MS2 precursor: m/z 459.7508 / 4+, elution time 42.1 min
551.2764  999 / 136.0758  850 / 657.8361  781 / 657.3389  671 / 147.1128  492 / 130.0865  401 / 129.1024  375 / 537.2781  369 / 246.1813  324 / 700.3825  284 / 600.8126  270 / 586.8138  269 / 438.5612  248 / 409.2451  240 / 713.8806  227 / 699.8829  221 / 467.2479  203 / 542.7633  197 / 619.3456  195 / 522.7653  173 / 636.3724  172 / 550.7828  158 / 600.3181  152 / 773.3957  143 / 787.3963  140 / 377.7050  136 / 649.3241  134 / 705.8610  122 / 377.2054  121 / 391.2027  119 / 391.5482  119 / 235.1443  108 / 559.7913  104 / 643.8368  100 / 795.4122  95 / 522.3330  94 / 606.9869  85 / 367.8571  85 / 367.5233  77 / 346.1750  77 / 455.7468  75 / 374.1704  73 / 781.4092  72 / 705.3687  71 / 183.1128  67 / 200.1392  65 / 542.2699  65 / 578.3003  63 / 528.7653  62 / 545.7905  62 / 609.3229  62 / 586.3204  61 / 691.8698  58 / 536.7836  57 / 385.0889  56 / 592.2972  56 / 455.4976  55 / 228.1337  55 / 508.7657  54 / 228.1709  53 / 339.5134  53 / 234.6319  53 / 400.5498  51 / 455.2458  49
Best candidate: [-17.0265]-QDRITRYQGVNLYVK [99%]
Theoretical neutral mass: 1834.9690 Da | Share of listed intensity explained: 58% | Source protein: Polyadenylate-binding protein 1 (Pabpc1, P29341) | Residues: 285-299
Annotated peaks: 147.1128 = y1; 246.1813 = y2; 409.2451 = y3; 522.3330 = y4; 636.3724 = y5; 377.2054 = b6++; 522.7653 = b8++; 551.2764 = b9++; 367.8571 = b9+++; 600.8126 = b10++; 657.8361 = b11++; 129.1024 = y1-H2O; 130.0865 = y1-NH3; 228.1709 = y2-H2O; 619.3456 = y5-NH3; 542.2699 = b9-H2O++; 542.7633 = b9-NH3++; 592.2972 = b10-NH3++; 649.3241 = b11-NH3++; 705.3687 = b12-H2O++; 705.8610 = b12-NH3++; 787.3963 = b13-NH3++; 455.2458 = precursor-H2O++++; 455.4976 = precursor-NH3++++; 200.1392 = int(NL-CO); 228.1337 = int(NL); 136.0758 = immonium Y; 455.7468 = precursor-NH3++++ isotope

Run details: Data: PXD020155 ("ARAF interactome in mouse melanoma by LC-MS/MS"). The sample was taken from Mus musculus. The sample: strain: NRAS-mutated mouse melanoma cells; material: cultured melanoma cells; medium: HAM F-12 with 10% fetal bovine serum; extract: anti-ARAF immunoprecipitation, on-bead tryptic digest. For digestion, trypsin was used. The fragmentation method was HCD, and the measurements were made on Q Exactive HF-X.